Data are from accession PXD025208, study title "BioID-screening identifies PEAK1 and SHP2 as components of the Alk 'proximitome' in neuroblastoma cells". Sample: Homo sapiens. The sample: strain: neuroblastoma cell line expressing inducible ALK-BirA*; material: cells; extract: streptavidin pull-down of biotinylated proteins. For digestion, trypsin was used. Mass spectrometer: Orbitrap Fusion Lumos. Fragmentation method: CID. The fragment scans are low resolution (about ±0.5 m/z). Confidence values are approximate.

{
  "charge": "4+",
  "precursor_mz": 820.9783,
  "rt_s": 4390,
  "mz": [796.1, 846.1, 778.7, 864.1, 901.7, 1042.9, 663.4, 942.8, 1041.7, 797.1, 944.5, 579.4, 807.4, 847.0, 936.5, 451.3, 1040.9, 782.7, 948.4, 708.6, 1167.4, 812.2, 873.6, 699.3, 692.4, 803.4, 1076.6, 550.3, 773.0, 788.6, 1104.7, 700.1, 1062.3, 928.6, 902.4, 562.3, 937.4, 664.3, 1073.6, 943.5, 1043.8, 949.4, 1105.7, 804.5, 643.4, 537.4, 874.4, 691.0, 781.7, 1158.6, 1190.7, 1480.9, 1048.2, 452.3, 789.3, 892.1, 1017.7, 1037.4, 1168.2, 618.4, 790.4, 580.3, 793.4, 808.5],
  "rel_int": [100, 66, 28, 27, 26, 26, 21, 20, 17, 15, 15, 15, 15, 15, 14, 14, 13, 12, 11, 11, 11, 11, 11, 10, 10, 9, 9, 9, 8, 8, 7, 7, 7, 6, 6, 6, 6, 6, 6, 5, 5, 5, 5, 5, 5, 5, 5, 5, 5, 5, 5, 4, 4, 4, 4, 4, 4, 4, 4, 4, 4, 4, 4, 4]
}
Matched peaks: 451.3 y1, 452.3 y1 iso1, 537.4 y6^2, 550.3 b2, 562.3 y2-NH3, 579.4 y2, 580.3 y2 iso1, 663.4 b3, 664.3 b3 iso1, 692.4 y3, 699.3 y9^2, 708.6 y13^3, 778.7 y15^3, 782.7 b16^3, 788.6 y11-H2O^2, 796.1 b9^2, 807.4 y4, 808.5 y4 iso1, 812.2 y16^3, 846.1 y12^2, 864.1 b18^3, 873.6 y18^3, 901.7 b19^3, 936.5 y5, 937.4 y5 iso1, 942.8 b12^2, 944.5 b20^3, 948.4 b6, 949.4 b6 iso1, 1048.2 b14^2, 1062.3 y13^2, 1073.6 y6, 1104.7 b15^2, 1158.6 b8, 1167.4 y15^2
Putative peptide: [+304.2071]-NMLPSTPLK[+304.2071]PPVPNLHEDIQK[+304.2071] (very high)
Mods: a TMTpro tag on the N-terminus, a TMTpro tag on K9 and a TMTpro tag on K21
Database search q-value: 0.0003
Taxon: Homo sapiens